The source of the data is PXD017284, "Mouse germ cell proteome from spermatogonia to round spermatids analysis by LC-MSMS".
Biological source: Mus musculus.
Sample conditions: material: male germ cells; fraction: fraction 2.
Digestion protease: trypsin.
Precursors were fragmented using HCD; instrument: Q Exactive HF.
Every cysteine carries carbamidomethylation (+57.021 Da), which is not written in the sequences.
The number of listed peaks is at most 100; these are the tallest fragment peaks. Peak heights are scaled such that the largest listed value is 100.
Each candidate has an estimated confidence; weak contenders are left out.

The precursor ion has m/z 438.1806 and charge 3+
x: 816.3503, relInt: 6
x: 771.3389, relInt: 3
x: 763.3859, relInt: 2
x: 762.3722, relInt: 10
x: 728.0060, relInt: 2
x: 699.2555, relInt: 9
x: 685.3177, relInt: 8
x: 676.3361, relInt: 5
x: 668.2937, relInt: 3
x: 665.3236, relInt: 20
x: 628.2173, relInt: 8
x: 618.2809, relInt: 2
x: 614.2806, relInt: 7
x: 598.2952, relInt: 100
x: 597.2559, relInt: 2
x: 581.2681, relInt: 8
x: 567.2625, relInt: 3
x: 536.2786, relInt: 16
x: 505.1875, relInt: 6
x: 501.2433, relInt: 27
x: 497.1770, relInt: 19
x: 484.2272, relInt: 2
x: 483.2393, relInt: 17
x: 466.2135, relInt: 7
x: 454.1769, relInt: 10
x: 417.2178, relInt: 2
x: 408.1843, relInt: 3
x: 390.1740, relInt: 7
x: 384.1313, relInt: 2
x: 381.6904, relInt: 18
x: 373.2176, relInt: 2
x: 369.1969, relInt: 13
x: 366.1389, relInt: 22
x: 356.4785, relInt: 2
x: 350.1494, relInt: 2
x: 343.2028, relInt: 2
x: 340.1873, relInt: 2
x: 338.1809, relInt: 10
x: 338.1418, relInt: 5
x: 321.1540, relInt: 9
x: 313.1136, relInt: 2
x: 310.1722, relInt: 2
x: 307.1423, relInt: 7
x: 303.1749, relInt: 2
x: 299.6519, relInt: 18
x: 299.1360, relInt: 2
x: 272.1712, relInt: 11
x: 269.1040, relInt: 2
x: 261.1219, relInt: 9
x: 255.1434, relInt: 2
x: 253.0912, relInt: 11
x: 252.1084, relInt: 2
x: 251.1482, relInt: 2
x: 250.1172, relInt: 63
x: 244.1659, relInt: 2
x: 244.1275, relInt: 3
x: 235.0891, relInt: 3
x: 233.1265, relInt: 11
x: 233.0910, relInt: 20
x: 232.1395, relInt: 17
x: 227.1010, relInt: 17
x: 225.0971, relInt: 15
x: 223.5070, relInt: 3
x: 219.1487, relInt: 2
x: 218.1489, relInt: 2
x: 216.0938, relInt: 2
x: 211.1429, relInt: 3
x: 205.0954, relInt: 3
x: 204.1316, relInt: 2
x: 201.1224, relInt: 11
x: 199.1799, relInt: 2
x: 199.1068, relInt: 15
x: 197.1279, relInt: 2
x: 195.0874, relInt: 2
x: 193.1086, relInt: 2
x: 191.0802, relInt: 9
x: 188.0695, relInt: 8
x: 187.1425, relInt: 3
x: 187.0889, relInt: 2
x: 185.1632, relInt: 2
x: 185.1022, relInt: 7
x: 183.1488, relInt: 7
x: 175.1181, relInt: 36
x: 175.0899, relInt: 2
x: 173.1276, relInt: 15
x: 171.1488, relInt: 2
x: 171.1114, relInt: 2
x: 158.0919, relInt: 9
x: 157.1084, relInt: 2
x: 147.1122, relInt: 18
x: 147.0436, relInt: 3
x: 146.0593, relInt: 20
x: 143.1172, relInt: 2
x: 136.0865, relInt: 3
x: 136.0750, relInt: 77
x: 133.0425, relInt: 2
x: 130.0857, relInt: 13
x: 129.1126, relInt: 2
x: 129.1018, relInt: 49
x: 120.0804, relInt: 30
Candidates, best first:
* (ac)-ADHMMAMNHGR, probability 99%
PTMs: acetylation on the N-terminus
Elemental formula: C51H81N19O16S3
Calculated monoisotopic mass: 1311.5271 Da
Intensity explained: 20%
Bonds covered: 8 of 10
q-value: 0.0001
From protein: Cbp/p300-interacting transactivator 2 (Cited2, O35740)
Peak identities: y1 175.1181, b3 366.1389, b4 497.1770, y4 483.2393, y2 232.1395, y3 369.1969, y1-NH3 158.0919, b6 699.2555, b5 628.2173, y6 685.3177, y5 614.2806, y3++ 185.1022, y4-NH3 466.2135, y7 816.3503, a3 338.1418, y6-NH3 668.2937, y5-NH3 597.2559, y1-H2O 157.1084, imm(R) 129.1126